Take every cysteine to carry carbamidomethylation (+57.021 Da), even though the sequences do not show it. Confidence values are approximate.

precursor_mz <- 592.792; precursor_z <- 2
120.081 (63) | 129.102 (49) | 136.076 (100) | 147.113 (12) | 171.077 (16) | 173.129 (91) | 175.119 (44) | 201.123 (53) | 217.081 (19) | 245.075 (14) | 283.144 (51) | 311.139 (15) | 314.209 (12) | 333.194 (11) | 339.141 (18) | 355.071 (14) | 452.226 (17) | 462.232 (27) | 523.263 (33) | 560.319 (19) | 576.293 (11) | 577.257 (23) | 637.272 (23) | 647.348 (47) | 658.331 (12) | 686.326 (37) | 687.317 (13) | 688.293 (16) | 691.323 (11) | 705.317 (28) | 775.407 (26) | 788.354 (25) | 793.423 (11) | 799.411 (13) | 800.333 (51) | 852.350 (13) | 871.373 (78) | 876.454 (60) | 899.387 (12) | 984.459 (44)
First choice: SIIAYCNSTR
Assignment confidence: 99%
Monoisotopic mass: 1183.5656 Da; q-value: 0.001; Order not shown by the fragments: S1-I2, C6-T9
Peak labels: immonium Y = 136.076, a2 = 173.129, y7 = 871.373, b2 = 201.123, y6 = 800.333, y1 = 175.119, y8 = 984.459, y5 = 637.272, b3 = 314.209

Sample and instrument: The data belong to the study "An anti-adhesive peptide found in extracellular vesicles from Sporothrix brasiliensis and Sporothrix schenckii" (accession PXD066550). The specimen is from Sporothrix sp. Proteins were proteolysed with trypsin. Setup: Orbitrap Exploris 480, HCD.